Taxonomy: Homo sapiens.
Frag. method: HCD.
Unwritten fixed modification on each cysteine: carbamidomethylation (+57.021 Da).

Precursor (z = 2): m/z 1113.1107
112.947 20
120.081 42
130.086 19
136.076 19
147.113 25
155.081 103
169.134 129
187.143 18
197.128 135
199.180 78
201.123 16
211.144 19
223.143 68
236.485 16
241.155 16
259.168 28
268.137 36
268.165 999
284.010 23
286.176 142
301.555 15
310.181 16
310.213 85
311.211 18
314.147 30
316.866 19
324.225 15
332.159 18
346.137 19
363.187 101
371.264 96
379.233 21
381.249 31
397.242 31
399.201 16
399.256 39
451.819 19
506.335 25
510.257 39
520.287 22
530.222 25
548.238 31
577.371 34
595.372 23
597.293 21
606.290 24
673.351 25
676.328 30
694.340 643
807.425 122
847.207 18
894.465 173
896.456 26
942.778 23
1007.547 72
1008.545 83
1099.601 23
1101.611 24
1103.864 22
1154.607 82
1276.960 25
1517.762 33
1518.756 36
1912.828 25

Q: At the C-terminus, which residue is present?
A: Lysine, written K.

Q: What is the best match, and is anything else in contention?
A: ATLIPVLSFEFLSLPSFSEK
Posterior probability: 0.99
Close rivals: none close

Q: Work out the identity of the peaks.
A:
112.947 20 ?
120.081 42 imm(F)
130.086 19 y1-NH3
136.076 19 ?
147.113 25 y1
155.081 103 b2-H2O
169.134 129 internal PV-CO
187.143 18 ?
197.128 135 internal PV
199.180 78 ?
201.123 16 internal LS
211.144 19 internal IP
223.143 68 ?
236.485 16 ?
241.155 16 ?
259.168 28 ?
268.137 36 ?
268.165 999 b3-H2O
284.010 23 ?
286.176 142 b3
301.555 15 ?
310.181 16 ?
310.213 85 internal IPV
311.211 18 ?
314.147 30 internal PSF-H2O
316.866 19 ?
324.225 15 ?
332.159 18 internal PSF
346.137 19 ?
363.187 101 y3
371.264 96 a4
379.233 21 ?
381.249 31 b4-H2O
397.242 31 internal PVLS
399.201 16 ?
399.256 39 b4
451.819 19 ?
506.335 25 ?
510.257 39 y4
520.287 22 ?
530.222 25 ?
548.238 31 internal PSFSE
577.371 34 b6-H2O
595.372 23 b6
597.293 21 y5
606.290 24 ?
673.351 25 internal PVLSFE
676.328 30 y6-H2O
694.340 643 y6
807.425 122 y7
847.207 18 ?
894.465 173 y8
896.456 26 ?
942.778 23 ?
1007.547 72 y9
1008.545 83 y9 13C
1099.601 23 ?
1101.611 24 ?
1103.864 22 ?
1154.607 82 y10
1276.960 25 ?
1517.762 33 y13
1518.756 36 y13 13C
1912.828 25 ?

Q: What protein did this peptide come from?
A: Uroporphyrinogen-III synthase (Mgu, P10746), residues 30 to 49.

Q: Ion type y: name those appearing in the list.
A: y1, y3, y4, y5, y6, y7, y8, y9, y10 and y13.